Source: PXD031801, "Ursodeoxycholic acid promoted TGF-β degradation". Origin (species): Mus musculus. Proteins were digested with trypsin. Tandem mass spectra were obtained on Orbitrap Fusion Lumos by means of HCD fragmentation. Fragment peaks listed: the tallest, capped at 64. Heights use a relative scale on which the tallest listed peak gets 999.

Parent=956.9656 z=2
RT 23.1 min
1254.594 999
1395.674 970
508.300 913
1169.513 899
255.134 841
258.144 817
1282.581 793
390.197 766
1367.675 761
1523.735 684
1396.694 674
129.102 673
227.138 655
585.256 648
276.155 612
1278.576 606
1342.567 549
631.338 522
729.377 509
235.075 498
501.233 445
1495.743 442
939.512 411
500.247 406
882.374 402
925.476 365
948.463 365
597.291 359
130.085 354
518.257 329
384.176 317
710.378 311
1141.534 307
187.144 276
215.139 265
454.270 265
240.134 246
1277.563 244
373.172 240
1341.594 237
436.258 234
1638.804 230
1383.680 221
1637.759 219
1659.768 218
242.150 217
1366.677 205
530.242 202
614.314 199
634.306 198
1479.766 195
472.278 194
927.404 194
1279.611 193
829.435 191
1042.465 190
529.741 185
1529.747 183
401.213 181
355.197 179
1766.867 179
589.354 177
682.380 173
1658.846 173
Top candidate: [Delta:H(2)C(2)]-VEEEEERNQILQNEK
Certainty: 85%
Modifications: an acetaldehyde adduct on the N-terminus
Monoisotopic mass: 1911.9174 Da
Cleavages seen: 8 of 14
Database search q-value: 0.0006
Protein match: Myosin-10 (Myh10, Q61879)
Species: Mus musculus
Neutral mass: 1911.917 Da
Interpreted peaks: y1-18 = 129.102 | y1-17 = 130.085 | a2 = 227.138 | internal-QI = 242.150 | b2 = 255.134 | y2-18 = 258.144 | y2 = 276.155 | y3-17 = 373.172 | b3 = 384.176 | y3 = 390.197 | y4-18 = 500.247 | y4-17 = 501.233 | y4 = 518.257 | b9^2 = 585.256 | y5-17 = 614.314 | y5 = 631.338 | b7 = 927.404 | p-17^2 = 948.463 | b9 = 1169.513 | a10 = 1254.594 | b10 = 1282.581 | a11 = 1367.675 | y11-17 = 1383.680 | b11 = 1395.674 | a12 = 1495.743 | b12 = 1523.735 | y12 = 1529.747 | b13 = 1637.759